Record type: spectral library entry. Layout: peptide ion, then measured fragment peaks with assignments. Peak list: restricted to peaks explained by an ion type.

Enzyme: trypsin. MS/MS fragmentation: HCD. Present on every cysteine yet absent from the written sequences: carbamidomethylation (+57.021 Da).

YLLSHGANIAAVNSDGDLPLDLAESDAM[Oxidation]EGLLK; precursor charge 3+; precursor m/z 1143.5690
129.102	14	y1-H2O
136.076	17	immonium Y
147.113	18	y1
183.150	36	internal LP-CO
202.083	14	internal NS
203.066	5	internal SD
211.145	17	internal LP
214.118	7	internal VN
249.160	7	a2
260.197	14	y2
277.155	6	b2
300.155	5	internal DLA
326.172	100	internal DLP
375.115	14	internal SDGD
430.303	32	y4
439.255	29	internal DLPL
510.294	20	internal PLDLA
559.347	12	y5
639.336	16	internal PLDLAE
642.384	5	y6-CH4SO
706.377	16	y6
713.419	7	y7-CH4SO
742.388	16	b7
777.417	36	y7
809.409	19	y15(2+)
828.445	12	y8-CH4SO
841.393	6	b17-NH3(2+)
856.437	26	b8
892.442	21	y8
915.478	18	y9-CH4SO
969.517	41	b9
979.478	48	y9
1040.553	53	b10
1044.522	23	y10-CH4SO
1090.505	6	y10-H2O
1108.522	45	y10
1111.595	63	b11
1115.558	23	y11-CH4SO
1179.555	67	y11
1210.657	61	b12
1228.648	5	y12-CH4SO
1229.644	6	y12-CH4SO 13C
1292.639	17	y12
1324.695	14	b13
1343.669	15	y13-CH4SO
1407.672	31	y13
1553.812	38	y15-CH4SO
1617.809	54	y15
1698.803	21	b17
1811.890	16	b18
Confidence in the match: confident, 99%

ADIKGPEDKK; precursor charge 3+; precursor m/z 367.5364
102.056	1	immonium E
129.103	100	y1-H2O
130.087	12	y1-NH3
147.113	15	y1
159.077	7	a2
187.072	4	b2
257.197	3	y2-H2O
258.182	1	y2-NH3
275.208	18	y2
284.124	2	internal GPE
342.130	5	internal PED
390.236	4	y3
392.225	1	y7-H2O(2+)
392.719	1	y7-NH3(2+)
399.152	11	internal GPED
401.228	8	y7(2+)
414.235	2	internal DIKG
457.770	2	y8(2+)
470.226	2	internal PEDK
515.284	2	y9(2+)
616.332	6	y5
655.342	9	y6-H2O
673.353	38	y6
801.450	12	y7
Confidence in the match: confident, 99%